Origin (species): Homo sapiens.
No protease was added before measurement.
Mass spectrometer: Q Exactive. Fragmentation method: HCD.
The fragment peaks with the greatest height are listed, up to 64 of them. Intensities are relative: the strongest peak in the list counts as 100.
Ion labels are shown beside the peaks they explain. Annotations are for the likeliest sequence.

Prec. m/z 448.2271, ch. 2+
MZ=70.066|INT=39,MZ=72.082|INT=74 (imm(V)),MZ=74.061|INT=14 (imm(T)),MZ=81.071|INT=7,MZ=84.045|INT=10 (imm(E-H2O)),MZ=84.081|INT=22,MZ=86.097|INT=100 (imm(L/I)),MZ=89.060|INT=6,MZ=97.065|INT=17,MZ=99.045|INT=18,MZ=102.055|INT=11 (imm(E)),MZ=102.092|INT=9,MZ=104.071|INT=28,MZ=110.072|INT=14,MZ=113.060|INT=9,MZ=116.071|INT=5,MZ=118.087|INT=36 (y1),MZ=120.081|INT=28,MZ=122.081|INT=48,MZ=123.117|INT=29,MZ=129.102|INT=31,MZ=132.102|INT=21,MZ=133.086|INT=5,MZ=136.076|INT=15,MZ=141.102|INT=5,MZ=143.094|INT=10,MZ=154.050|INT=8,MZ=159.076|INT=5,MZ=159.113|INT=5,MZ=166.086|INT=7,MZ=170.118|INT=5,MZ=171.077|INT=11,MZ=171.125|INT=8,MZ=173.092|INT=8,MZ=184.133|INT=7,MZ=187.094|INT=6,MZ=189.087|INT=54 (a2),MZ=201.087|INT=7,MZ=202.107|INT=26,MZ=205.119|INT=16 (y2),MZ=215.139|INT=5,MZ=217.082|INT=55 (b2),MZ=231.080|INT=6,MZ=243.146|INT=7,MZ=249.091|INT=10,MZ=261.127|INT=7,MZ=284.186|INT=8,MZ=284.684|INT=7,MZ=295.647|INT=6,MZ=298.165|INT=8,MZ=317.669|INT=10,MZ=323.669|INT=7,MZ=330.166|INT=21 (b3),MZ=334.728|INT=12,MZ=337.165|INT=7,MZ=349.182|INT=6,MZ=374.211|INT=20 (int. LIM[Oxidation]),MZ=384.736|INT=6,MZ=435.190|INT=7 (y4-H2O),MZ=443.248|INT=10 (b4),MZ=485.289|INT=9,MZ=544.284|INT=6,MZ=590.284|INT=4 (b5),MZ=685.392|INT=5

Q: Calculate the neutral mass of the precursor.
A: 894.440 Da, where the mass equals 2 times (m/z − 1.00728).

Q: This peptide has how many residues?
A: Length: 8 residues.

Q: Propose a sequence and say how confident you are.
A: SELIM[Oxidation]TSV [0.99]